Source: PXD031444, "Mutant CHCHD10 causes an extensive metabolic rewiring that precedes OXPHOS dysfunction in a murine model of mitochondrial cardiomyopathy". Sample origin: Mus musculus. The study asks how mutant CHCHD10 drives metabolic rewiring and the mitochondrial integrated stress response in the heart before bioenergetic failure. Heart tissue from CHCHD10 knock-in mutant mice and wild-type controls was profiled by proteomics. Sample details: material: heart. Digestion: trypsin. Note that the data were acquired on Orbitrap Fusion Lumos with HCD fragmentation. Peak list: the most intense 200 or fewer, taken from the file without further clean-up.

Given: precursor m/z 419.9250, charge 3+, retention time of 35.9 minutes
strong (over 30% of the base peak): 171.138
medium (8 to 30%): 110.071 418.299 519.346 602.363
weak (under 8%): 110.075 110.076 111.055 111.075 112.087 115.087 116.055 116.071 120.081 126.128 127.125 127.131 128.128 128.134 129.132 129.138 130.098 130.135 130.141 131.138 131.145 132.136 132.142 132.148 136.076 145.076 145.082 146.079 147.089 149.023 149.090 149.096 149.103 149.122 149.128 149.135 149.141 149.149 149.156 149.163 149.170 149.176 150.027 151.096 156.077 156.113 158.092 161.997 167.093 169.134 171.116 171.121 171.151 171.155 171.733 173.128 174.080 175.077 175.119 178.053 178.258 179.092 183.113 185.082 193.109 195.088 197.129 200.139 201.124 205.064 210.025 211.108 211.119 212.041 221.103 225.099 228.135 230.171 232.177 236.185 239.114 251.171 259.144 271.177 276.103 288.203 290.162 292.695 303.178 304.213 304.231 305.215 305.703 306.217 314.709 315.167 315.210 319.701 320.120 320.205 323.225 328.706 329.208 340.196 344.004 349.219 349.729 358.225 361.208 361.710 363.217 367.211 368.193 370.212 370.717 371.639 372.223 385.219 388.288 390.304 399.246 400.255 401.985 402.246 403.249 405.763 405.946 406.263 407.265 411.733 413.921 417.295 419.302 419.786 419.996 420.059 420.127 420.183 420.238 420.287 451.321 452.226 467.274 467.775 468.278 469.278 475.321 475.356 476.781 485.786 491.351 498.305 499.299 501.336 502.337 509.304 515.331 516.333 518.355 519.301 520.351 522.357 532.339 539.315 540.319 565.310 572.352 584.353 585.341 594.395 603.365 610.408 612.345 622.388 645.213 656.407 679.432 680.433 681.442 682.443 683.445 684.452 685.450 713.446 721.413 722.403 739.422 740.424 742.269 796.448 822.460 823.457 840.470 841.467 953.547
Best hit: [TMTpro]-LTHSLNIR
Probability: 99%
Modifications: a TMTpro tag on the N-terminus
Molecular formula: C49[13C]7H97N15[15N]2O15
Backbone bonds with an ion: 7 of 7
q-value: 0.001
Annotated peaks:
Imm-H	110.071
y5+	602.363
b1+	418.299
b2+	519.346
reporter ion	132.142
reporter ion	131.145
reporter ion	127.131
reporter ion	131.138
y1+	175.119
y4+	515.331
reporter ion	126.128
tag ion	305.215
reporter ion	132.148
reporter ion	128.128
reporter ion	127.125
b2-H2O+	501.336
y5+ isotope	603.365
reporter ion	130.135
a1+	390.304
reporter ion	129.132
reporter ion	129.138
y6+	739.422
y7+	840.470
y3+	402.246
reporter ion	130.141
SLN internal	315.167
y3-NH3+	385.219
b3++	328.706
y1-NH3+	158.092
y6-H2O++	361.208
y2-NH3+	271.177
b2+ isotope	520.351
y2+	288.203
b4-H2O++	363.217
b4++	372.223
y6++	370.212
a2+	491.351
b1+ isotope	419.302
y6-H2O+	721.413
y4+ isotope	516.333
y7-H2O+	822.460
y5-H2O+	584.353
y7+ isotope	841.467
y6+ isotope	740.424
precursor-H2O+++	413.921
y5-NH3+	585.341
b3-H2O++	319.701
tag ion isotope	306.217
reporter ion	128.134
y6-H2O++ isotope	361.710
y7-H2O++	411.733
b3+	656.407
b6-H2O++	476.781
y3+ isotope	403.249
Imm-R-NH3	112.087
b6++	485.786
reporter ion	132.136
b2-H2O+ isotope	502.337
y7-H2O+ isotope	823.457
b3++ isotope	329.208
HSLN internal	452.226
y6++ isotope	370.717
y4-NH3+	498.305
b3-H2O++ isotope	320.205